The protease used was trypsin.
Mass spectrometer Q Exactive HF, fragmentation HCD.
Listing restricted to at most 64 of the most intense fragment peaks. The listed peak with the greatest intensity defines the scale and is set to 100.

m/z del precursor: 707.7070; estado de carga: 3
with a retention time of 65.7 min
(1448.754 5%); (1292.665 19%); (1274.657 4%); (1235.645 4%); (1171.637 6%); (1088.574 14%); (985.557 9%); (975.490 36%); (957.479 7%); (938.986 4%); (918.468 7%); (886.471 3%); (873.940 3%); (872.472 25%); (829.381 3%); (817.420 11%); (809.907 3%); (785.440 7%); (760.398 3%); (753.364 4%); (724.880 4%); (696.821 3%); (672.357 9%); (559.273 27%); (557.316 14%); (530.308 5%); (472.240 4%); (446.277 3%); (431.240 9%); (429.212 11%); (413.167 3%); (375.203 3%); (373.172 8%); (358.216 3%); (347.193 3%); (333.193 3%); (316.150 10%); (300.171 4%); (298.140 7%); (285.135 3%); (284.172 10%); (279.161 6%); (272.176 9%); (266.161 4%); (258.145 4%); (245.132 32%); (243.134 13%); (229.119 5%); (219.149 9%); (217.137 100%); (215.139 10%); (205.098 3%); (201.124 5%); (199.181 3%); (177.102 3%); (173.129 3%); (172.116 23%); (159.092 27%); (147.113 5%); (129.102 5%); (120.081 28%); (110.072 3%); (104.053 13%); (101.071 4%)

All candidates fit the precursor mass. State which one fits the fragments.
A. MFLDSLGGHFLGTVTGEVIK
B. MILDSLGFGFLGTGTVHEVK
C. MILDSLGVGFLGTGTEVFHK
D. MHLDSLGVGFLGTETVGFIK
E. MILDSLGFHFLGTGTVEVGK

C, peptide MILDSLGVGFLGTGTEVFHK.

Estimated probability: 99%
Peak annotations: {"147.113": "y1 +K", "284.172": "y2 +H", "431.240": "y3 +F", "530.308": "y4 +V", "760.398": "y6 +TE", "817.420": "y7 +G", "918.468": "y8 +T", "975.490": "y9 +G", "1088.574": "y10 +L", "1235.645": "y11 +F", "1292.665": "y12 +G", "1448.754": "y14 +GV", "724.880": "y14²⁺", "938.986": "y18²⁺", "245.132": "b2 +MI", "358.216": "b3 +L", "886.471": "b9", "129.102": "y1-H2O", "266.161": "y2-H2O", "957.479": "y9-H2O", "1274.657": "y12-H2O", "873.940": "y17-NH3²⁺", "217.137": "a2", "173.129": "SL-CO internal", "177.102": "GF-CO internal", "201.124": "SL internal", "205.098": "GF internal", "229.119": "LD internal", "258.145": "SLG internal", "285.135": "FH internal", "298.140": "LDS-H2O internal", "316.150": "LDS internal", "373.172": "DSLG internal", "375.203": "GFLG internal", "104.053": "imm M", "110.072": "imm H", "120.081": "imm F"}
Likely interfering peptide: LEWLSLLPDAEK/2 at m/z 707.39, with b2 243.134, y3 347.193, b3 429.212, y5 559.273, y6 672.357, y7 785.440, y8 872.472, y9 985.557, y10 1171.637